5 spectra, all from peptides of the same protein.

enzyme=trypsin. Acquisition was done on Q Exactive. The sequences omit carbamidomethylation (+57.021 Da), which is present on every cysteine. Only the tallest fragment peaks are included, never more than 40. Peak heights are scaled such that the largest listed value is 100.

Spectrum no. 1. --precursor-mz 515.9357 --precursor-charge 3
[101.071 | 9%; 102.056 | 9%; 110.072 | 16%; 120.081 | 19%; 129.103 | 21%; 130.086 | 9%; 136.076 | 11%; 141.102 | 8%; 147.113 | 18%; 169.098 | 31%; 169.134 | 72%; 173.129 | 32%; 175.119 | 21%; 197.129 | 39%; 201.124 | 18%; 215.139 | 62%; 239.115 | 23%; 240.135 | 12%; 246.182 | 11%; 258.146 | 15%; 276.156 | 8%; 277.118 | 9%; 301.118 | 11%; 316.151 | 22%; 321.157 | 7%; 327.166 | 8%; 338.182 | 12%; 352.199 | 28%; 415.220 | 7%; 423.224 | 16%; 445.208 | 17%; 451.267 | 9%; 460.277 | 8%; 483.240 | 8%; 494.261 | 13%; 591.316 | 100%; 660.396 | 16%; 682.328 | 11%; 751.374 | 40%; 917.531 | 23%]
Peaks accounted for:
immonium Q: 101.07
immonium E: 102.06
immonium H: 110.07
immonium Y: 136.08
y_1: 175.12
b_2: 239.12
y_2-17: 321.16
y_2: 338.18
b_3: 352.20
y_3: 451.27
b_4: 483.24
b_6: 682.33
y_6: 751.37
Possible identities:
1. THLMQAIGNEIYR 99%
Further peaks fit a co-eluting peptide: ISGLSIDVVK (2+), giving y_1 147.11, b_2 201.12, y_2 246.18, b_3 258.15, y_4 460.28, y_6 660.40, y_9 917.53

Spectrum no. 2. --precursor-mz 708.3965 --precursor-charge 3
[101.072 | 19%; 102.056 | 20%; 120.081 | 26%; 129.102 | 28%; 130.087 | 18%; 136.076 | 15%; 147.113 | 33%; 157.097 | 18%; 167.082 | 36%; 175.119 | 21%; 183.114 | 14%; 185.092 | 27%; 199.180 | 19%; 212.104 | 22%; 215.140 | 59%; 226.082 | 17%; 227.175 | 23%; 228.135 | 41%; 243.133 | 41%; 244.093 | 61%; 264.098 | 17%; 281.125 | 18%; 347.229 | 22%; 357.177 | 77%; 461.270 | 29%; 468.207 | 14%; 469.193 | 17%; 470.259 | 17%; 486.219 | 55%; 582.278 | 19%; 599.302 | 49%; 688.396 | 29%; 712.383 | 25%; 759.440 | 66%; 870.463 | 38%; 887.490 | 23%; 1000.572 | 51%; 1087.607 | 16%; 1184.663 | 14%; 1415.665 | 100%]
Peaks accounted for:
immonium Q: 101.07
immonium E: 102.06
y_1-18: 129.10
y_1-17: 130.09
y_1: 147.11
int. PS-28: 157.10
int. PS-18: 167.08
int. PS: 185.09
int. IL-28: 199.18
int. NP: 212.10
a_2: 215.14
int. EN-18: 226.08
int. IL: 227.18
int. IN: 228.14
b_2: 243.13
int. EN: 244.09
y_3: 347.23
b_3: 357.18
y_4: 461.27
b_4-18: 468.21
b_4-17: 469.19
int. NEIL: 470.26
b_4: 486.22
b_5-17: 582.28
b_5: 599.30
y_6: 688.40
b_6: 712.38
y_7: 759.44
y_8-17: 870.46
y_8: 887.49
y_9: 1000.57
y_10: 1087.61
y_11: 1184.66
Possible identities:
1. IENEILINPSLQANLNSLK 99%

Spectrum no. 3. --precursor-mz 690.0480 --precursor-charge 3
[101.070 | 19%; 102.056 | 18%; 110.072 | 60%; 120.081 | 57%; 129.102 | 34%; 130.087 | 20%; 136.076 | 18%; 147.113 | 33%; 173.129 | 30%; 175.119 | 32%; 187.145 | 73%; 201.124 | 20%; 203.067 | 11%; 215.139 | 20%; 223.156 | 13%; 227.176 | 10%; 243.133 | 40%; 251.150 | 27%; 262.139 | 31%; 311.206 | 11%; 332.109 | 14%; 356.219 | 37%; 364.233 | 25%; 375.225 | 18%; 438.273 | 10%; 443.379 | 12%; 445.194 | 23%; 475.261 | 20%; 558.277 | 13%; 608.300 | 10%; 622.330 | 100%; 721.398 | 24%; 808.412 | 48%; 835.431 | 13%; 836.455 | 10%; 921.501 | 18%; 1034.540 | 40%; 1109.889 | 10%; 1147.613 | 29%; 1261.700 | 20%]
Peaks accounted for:
immonium Q: 101.07
immonium E: 102.06
immonium H: 110.07
immonium F: 120.08
a_2: 173.13
y_1: 175.12
b_2: 201.12
int. SD: 203.07
int. EI-28: 215.14
int. IH-28: 223.16
int. II: 227.18
int. EI: 243.13
int. IH: 251.15
int. SDE: 332.11
int. EII: 356.22
int. IIH: 364.23
b_4: 445.19
y_4: 475.26
b_5: 558.28
y_5: 622.33
y_6: 721.40
b_7: 808.41
y_7: 835.43
b_8: 921.50
y_9: 1034.54
y_10: 1147.61
Possible identities:
1. ISDEIIHLIAQNVFSNVR 99%

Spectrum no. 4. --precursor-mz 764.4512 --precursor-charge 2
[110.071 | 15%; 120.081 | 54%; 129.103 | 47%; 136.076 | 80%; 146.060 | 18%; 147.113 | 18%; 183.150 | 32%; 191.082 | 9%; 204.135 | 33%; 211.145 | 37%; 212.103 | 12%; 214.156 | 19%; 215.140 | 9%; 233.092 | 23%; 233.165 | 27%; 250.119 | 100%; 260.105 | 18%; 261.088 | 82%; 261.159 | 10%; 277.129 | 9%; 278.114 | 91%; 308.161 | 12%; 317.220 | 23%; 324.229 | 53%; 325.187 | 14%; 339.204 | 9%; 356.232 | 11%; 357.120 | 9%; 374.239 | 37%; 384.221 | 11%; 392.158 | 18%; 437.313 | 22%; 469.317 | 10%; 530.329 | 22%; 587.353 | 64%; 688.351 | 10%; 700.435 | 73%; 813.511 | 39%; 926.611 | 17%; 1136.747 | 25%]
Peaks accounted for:
y_1-18: 129.10
immonium Y: 136.08
y_1: 147.11
int. PL-28: 183.15
y_2: 204.14
int. PL: 211.15
int. NP: 212.10
a_2: 250.12
b_2-18: 260.11
b_2-17: 261.09
b_2: 278.11
y_3: 317.22
int. PLL: 324.23
int. NPL: 325.19
y_4-18: 356.23
y_4: 374.24
b_3: 392.16
int. PLLI: 437.31
y_6: 530.33
y_7: 587.35
y_8: 700.44
y_9: 813.51
y_10: 926.61
y_12: 1136.75
Possible identities:
1. NYNPLLILGGVGLGK 99%

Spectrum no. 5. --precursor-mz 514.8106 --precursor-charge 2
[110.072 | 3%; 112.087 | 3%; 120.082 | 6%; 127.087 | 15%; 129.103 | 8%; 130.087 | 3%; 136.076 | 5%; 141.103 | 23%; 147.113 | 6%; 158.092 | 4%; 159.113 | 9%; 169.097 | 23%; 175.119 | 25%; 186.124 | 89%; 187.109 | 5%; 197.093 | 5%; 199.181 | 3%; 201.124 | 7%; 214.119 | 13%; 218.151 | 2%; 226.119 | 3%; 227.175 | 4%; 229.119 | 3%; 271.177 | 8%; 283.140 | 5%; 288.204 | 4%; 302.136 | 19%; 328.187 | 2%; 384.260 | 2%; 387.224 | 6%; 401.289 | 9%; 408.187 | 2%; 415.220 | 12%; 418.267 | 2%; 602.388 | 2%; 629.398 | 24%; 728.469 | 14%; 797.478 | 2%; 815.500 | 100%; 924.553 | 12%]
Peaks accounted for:
immonium R-17: 112.09
y_1-17: 158.09
int. VS-28: 159.11
int. VS-18: 169.10
y_1: 175.12
a_2: 186.12
int. VS: 187.11
b_2-17: 197.09
int. II-28: 199.18
int. DI-28: 201.12
b_2: 214.12
int. II: 227.18
int. DI: 229.12
y_2-17: 271.18
b_3-18: 283.14
y_2: 288.20
int. SVD: 302.14
int. VDI: 328.19
y_3-17: 384.26
y_3: 401.29
int. SVDI: 415.22
y_5: 629.40
y_6: 728.47
y_7: 815.50
Possible identities:
1. NVSVDIILR 99%

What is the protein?
Chromosomal replication initiator protein DnaA (dnaA, A0A0B7GSL8, Treponema phagedenis).

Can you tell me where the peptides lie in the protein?
NYNPLLILGGVGLGK (153-167), THLMQAIGNEIYR (168-180), ISDEIIHLIAQNVFSNVR (312-329), NVSVDIILR (368-376), IENEILINPSLQANLNSLK (439-457).

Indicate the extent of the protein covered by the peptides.
Sequence coverage is 16% (74 of 466 residues).